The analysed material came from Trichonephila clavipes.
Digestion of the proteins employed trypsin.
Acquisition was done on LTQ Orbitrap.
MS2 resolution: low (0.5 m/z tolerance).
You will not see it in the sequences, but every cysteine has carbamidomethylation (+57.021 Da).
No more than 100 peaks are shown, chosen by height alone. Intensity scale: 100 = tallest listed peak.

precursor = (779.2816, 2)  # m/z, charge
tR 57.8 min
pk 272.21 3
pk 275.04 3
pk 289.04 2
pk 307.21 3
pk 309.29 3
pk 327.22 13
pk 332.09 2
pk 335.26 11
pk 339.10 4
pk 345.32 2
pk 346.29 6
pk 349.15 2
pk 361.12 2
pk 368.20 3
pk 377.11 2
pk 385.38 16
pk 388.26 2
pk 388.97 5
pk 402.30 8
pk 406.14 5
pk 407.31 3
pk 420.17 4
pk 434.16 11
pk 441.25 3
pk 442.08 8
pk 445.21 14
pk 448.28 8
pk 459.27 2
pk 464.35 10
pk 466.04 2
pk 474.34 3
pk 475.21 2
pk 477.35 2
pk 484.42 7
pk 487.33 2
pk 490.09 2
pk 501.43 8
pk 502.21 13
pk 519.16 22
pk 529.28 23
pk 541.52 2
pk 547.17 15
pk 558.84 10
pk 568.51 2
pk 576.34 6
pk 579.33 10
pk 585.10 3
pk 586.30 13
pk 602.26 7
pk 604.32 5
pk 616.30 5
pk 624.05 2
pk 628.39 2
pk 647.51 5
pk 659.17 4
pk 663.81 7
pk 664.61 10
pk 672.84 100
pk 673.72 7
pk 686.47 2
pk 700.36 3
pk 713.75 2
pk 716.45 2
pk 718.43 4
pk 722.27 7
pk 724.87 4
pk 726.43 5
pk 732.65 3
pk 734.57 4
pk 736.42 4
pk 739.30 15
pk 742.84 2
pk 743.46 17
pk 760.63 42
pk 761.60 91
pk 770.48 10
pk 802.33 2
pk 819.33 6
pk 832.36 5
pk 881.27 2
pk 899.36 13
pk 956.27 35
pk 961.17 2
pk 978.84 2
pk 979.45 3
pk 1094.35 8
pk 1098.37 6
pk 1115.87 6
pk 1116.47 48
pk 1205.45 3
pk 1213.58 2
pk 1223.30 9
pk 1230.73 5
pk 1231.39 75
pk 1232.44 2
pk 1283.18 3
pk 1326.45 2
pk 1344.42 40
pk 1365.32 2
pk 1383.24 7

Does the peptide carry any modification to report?
No modifications to list.

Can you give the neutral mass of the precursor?
1556.549 Da [(m/z − 1.00728) × 2].

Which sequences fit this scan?
NVLDCGCCDECR
Match probability: 99%
Other possibilities: n/a

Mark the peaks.
309.29: b3-H2O | 327.22: b3 | 335.26: y2 | 464.35: y3 | 558.84: y8^2 | 579.33: y4 | 602.26: b5 | 616.30: y9^2 | 672.84: y10^2 | 739.30: y5 | 770.48: precursor-H2O^2 | 802.33: b7-NH3 | 819.33: b7 | 899.36: y6 | 956.27: y7 | 979.45: b8 | 1094.35: b9 | 1098.37: y8-H2O | 1116.47: y8 | 1205.45: b10-H2O | 1223.30: b10 | 1231.39: y9 | 1232.44: y9 iso1 | 1326.45: y10-H2O | 1344.42: y10